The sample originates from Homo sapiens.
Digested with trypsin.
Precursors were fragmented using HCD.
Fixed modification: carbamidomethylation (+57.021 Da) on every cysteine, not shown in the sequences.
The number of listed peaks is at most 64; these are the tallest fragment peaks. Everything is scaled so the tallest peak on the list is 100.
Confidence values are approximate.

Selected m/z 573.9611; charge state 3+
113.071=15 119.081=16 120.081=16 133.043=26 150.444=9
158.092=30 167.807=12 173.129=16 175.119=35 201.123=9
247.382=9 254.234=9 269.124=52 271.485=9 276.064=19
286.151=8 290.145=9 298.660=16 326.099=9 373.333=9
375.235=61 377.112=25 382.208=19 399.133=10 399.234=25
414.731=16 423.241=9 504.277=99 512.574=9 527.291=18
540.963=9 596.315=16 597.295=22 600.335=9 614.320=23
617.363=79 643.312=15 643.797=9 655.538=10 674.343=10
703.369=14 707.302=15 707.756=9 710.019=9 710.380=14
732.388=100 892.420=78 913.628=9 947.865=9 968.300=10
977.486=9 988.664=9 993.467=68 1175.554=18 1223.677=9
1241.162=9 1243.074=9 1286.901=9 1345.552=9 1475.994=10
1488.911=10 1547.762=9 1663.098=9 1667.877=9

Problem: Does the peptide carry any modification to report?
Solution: Yes, the following: deamidation on Q2.

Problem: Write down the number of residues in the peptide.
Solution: 14 residues in total.

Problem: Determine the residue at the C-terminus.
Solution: Arginine, i.e. R.

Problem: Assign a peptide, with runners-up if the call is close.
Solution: RQ(+0.98)LQSLTCDLESLR
Match probability: 98%

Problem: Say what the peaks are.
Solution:
133.043 imm. C(cam)
158.092 y1-NH3
173.129 int SL-CO
175.119 y1
201.123 int SL
269.124 b2-NH3
276.064 int CD
286.151 b2
298.660 b5-H2O^2+
375.235 y3
377.112 int TCD
382.208 b3-NH3
399.234 b3
414.731 b7^2+
504.277 y4
527.291 b4
596.315 b5-H2O
597.295 y10^2+
600.335 y5-NH3
614.320 b5
617.363 y5
710.380 b6-NH3
732.388 y6
892.420 y7
993.467 y8

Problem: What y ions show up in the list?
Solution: y1, y3, y4, y5, y6, y7, y8 and y10.

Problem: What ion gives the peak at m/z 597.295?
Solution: m/z 597.295, ion y10^2+, the last 10 residues (SLTCDLESLR), charge 2+.

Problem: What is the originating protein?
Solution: Glial fibrillary acidic protein (GFAP, P14136), residues 287 to 300.